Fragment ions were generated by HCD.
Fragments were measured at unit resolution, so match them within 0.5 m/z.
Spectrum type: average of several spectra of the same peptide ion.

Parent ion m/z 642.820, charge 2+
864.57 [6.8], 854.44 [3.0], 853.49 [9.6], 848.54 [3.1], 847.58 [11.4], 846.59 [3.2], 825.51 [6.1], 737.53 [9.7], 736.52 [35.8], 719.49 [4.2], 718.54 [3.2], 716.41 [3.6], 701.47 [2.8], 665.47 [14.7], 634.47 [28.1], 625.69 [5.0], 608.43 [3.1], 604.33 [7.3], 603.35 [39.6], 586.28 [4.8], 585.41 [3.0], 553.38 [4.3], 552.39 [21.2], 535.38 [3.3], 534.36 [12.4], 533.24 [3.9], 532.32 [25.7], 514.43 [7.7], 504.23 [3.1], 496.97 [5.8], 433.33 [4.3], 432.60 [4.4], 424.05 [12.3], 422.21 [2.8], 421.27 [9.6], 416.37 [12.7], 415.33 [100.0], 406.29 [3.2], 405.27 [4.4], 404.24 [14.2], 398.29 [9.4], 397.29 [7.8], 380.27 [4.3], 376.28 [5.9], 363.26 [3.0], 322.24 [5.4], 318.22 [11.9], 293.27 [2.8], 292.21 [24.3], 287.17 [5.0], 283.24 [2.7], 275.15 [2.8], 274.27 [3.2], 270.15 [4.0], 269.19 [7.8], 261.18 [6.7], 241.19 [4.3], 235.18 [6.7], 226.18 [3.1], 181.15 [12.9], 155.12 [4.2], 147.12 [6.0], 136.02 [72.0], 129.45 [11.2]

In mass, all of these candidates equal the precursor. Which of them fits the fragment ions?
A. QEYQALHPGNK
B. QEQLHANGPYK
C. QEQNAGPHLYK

Candidate A, QEYQALHPGNK.

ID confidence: 99%
Assignments: 136.02 imm Y | 147.12 y1 | 241.19 b2-NH3 | 261.18 y2 | 318.22 y3 | 397.29 y4-H2O | 398.29 y4-NH3 | 404.24 b3-NH3 | 405.27 b3-NH3 isotope | 415.33 y4 | 416.37 y4 isotope | 421.27 b3 | 422.21 b3 isotope | 532.32 b4-NH3 | 533.24 b4-NH3 isotope | 534.36 y5-H2O | 552.39 y5 | 553.38 y5 isotope | 603.35 b5-NH3 | 604.33 b5-NH3 isotope | 665.47 y6 | 716.41 b6-NH3 | 719.49 y7-NH3 | 736.52 y7 | 737.53 y7 isotope | 847.58 y8-NH3 | 848.54 y8-NH3 isotope | 853.49 b7-NH3 | 854.44 b7-NH3 isotope | 864.57 y8